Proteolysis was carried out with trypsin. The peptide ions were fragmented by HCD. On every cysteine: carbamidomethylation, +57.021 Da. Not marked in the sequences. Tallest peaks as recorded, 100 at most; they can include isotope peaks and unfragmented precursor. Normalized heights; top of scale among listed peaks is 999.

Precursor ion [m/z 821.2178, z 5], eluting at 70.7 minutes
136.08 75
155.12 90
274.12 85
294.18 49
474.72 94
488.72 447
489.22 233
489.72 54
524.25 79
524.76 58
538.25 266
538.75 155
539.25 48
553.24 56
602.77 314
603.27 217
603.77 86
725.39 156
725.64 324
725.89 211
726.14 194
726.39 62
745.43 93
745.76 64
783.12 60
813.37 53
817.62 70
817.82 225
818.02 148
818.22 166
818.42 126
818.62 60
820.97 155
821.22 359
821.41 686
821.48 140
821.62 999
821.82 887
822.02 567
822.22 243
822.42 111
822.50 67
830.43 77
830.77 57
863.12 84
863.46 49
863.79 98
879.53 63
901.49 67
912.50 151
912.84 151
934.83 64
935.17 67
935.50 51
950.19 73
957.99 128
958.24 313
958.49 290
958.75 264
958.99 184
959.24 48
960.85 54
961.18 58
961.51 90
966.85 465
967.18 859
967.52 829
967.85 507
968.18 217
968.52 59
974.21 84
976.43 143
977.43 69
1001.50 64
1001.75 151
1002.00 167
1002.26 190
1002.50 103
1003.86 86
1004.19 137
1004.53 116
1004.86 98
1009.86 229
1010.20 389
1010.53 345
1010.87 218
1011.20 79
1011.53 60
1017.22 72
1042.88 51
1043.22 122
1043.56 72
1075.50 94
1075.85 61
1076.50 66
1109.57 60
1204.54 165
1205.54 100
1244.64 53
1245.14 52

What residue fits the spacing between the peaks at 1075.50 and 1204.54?
That is a gap of 129.04, so it matches glutamate (E) (residue mass 129.04).

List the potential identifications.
{"[Carbamyl]-VMDRPGNYVEPTIVTGLGHDASIAHTETFAPILYVFK": "99%"}

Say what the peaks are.
136.08 [imm(Y)], 274.12 [b2], 294.18 [y2], 488.72 [b8^2], 489.22 [b8^2 isotope], 489.72 [b8^2 2nd isotope], 538.25 [b9^2], 538.75 [b9^2 isotope], 539.25 [b9^2 2nd isotope], 602.77 [b10^2], 603.27 [b10^2 isotope], 603.77 [b10^2 2nd isotope], 813.37 [b7], 817.62 [prec-18^5], 817.82 [prec-17^5], 818.02 [prec-17^5 isotope], 818.22 [prec-17^5 2nd isotope], 818.42 [prec-17^5 3rd isotope], 821.22 [prec^5], 821.41 [prec^5 isotope], 821.62 [prec^5 2nd isotope], 821.82 [prec^5 3rd isotope], 863.12 [y24^3], 863.46 [y24^3 isotope], 863.79 [y24^3 2nd isotope], 879.53 [y7], 966.85 [y27^3], 967.18 [y27^3 isotope], 967.52 [y27^3 2nd isotope], 967.85 [y27^3 3rd isotope], 976.43 [b8], 977.43 [b8 isotope], 1009.86 [y28^3], 1010.20 [y28^3 isotope], 1010.53 [y28^3 2nd isotope], 1010.87 [y28^3 3rd isotope], 1042.88 [y29^3], 1043.22 [y29^3 isotope], 1043.56 [y29^3 2nd isotope], 1075.50 [b9], 1076.50 [b9 isotope], 1204.54 [b10], 1205.54 [b10 isotope], 1244.64 [y23^2], 1245.14 [y23^2 isotope]

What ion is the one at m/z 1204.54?
The ion at m/z 1204.54 is b10, corresponding to the first 10 residues (VMDRPGNYVE), charge 1+.

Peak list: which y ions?
y2, y7, y23, y24, y27, y28 and y29.